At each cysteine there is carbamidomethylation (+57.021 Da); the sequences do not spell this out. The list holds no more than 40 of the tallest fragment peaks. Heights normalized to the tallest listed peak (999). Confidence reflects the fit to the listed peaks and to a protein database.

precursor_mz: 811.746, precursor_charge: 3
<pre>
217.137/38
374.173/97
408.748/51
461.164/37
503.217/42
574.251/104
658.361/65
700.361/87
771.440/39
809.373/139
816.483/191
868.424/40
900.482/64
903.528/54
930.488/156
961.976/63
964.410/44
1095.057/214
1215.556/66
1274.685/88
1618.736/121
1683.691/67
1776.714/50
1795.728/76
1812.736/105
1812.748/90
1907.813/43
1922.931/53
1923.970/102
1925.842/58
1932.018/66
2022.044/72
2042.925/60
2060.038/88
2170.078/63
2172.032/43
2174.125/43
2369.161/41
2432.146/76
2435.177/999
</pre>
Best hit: MIEEAPPHPSAPMAASPSVTTALK - very likely
Chemical formula: C106H173N27O34S2 | Theoretical neutral mass: 2432.2080 Da | Matched intensity: 30% | Backbone bonds with an ion: 6 of 23 | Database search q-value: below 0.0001 | Measured neutral mass: 2432.216 Da | Order taken from the database: M1-I2, P6-A15, P17-K24
Ion assignments: a2 = 217.14, b3 = 374.17, y8^2 = 408.75, b4 = 503.22, b5 = 574.25, b16^2 = 809.37, y8 = 816.48, y9 = 903.53, y19^2 = 930.49, y22^2 = 1095.06, y21 = 2060.04, y22-NH3 = 2172.03

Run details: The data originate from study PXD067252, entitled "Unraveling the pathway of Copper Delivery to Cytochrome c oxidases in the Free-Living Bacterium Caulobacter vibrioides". The sample material stems from Caulobacter vibrioides NA1000. Sample conditions: strain: NA1000; material: whole cells. The peptides come from proteins digested with trypsin. Data acquired on timsTOF Pro.